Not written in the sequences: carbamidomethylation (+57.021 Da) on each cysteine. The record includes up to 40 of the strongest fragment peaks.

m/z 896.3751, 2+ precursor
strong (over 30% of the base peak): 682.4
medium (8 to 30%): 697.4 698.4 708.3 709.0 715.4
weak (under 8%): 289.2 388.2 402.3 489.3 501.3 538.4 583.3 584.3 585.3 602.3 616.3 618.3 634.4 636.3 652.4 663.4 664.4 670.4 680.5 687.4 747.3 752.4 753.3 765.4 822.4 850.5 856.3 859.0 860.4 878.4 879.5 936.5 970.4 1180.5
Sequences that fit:
#1 SHLQINENPFDCTCG (0.90)
PTMs: only the fixed ones | Formula: C73H110N22O27S2 | Explained intensity: 4% | Bond coverage: 3 of 14 | Species: Homo sapiens | Observed mass: 1790.736 Da | Termini: one end was not made by the enzyme | Residues the ladder does not order: S1-E7, P9-F10, D11-G15
Labelled peaks: b(7) at 822.4; y(7) at 856.3; b(8) at 936.5; b(10) at 1180.5

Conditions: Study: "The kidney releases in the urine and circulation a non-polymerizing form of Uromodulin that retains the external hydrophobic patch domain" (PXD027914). Taxon: Homo sapiens. Sample conditions: method: Orbitrap Fusion Lumos, chymotrypsin digest, CID. The proteins had been digested by chymotrypsin. Tandem mass spectra were obtained by CID. Expect fragment mass errors of up to 0.5 m/z.